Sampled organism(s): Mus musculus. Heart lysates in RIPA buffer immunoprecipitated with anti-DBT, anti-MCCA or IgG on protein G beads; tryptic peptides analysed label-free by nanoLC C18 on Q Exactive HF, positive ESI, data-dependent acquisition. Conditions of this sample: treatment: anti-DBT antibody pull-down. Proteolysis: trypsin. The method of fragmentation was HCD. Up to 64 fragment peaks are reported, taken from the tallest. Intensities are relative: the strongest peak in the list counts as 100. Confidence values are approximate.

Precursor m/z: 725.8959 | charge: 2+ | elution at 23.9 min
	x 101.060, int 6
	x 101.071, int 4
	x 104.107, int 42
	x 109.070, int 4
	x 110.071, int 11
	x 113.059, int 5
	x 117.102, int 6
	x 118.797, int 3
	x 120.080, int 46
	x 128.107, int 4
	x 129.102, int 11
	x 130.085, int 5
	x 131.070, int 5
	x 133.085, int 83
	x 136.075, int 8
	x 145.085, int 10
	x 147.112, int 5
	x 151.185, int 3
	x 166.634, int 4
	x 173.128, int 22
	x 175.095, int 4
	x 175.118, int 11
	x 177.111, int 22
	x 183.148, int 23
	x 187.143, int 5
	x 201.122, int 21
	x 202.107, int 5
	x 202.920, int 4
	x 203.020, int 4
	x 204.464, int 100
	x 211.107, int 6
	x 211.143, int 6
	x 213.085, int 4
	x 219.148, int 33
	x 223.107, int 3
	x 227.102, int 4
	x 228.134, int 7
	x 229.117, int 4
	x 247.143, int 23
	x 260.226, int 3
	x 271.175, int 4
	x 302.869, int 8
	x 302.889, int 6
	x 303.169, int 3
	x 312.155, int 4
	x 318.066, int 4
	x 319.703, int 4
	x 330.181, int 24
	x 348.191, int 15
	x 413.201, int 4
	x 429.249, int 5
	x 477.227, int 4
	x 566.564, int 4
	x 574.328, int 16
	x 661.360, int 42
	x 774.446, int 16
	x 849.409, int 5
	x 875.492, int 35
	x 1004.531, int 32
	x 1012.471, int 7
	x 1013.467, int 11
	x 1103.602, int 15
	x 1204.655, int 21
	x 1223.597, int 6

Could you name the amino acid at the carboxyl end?
R, arginine.

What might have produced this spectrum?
{"FVTVQ(deam)TISGTGALR": "99%"}

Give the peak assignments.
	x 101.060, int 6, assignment unassigned
	x 101.071, int 4, assignment unassigned
	x 104.107, int 42, assignment unassigned
	x 109.070, int 4, assignment unassigned
	x 110.071, int 11, assignment unassigned
	x 113.059, int 5, assignment unassigned
	x 117.102, int 6, assignment unassigned
	x 118.797, int 3, assignment unassigned
	x 120.080, int 46, assignment imm. F
	x 128.107, int 4, assignment unassigned
	x 129.102, int 11, assignment unassigned
	x 130.085, int 5, assignment unassigned
	x 131.070, int 5, assignment unassigned
	x 133.085, int 83, assignment unassigned
	x 136.075, int 8, assignment unassigned
	x 145.085, int 10, assignment unassigned
	x 147.112, int 5, assignment unassigned
	x 151.185, int 3, assignment unassigned
	x 166.634, int 4, assignment unassigned
	x 173.128, int 22, assignment unassigned
	x 175.095, int 4, assignment unassigned
	x 175.118, int 11, assignment y1
	x 177.111, int 22, assignment unassigned
	x 183.148, int 23, assignment unassigned
	x 187.143, int 5, assignment unassigned
	x 201.122, int 21, assignment unassigned
	x 202.107, int 5, assignment unassigned
	x 202.920, int 4, assignment unassigned
	x 203.020, int 4, assignment unassigned
	x 204.464, int 100, assignment unassigned
	x 211.107, int 6, assignment unassigned
	x 211.143, int 6, assignment unassigned
	x 213.085, int 4, assignment unassigned
	x 219.148, int 33, assignment a2
	x 223.107, int 3, assignment unassigned
	x 227.102, int 4, assignment unassigned
	x 228.134, int 7, assignment unassigned
	x 229.117, int 4, assignment unassigned
	x 247.143, int 23, assignment b2
	x 260.226, int 3, assignment unassigned
	x 271.175, int 4, assignment y2-NH3
	x 302.869, int 8, assignment unassigned
	x 302.889, int 6, assignment unassigned
	x 303.169, int 3, assignment unassigned
	x 312.155, int 4, assignment unassigned
	x 318.066, int 4, assignment unassigned
	x 319.703, int 4, assignment unassigned
	x 330.181, int 24, assignment b3-H2O
	x 348.191, int 15, assignment b3
	x 413.201, int 4, assignment unassigned
	x 429.249, int 5, assignment b4-H2O
	x 477.227, int 4, assignment unassigned
	x 566.564, int 4, assignment unassigned
	x 574.328, int 16, assignment y6
	x 661.360, int 42, assignment y7
	x 774.446, int 16, assignment y8
	x 849.409, int 5, assignment unassigned
	x 875.492, int 35, assignment y9
	x 1004.531, int 32, assignment y10
	x 1012.471, int 7, assignment unassigned
	x 1013.467, int 11, assignment unassigned
	x 1103.602, int 15, assignment y11
	x 1204.655, int 21, assignment y12
	x 1223.597, int 6, assignment unassigned

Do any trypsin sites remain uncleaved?
Zero missed sites.

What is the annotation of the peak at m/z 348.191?
What appears at m/z 348.191 is b3, namely the first 3 residues (FVT), charge 1+.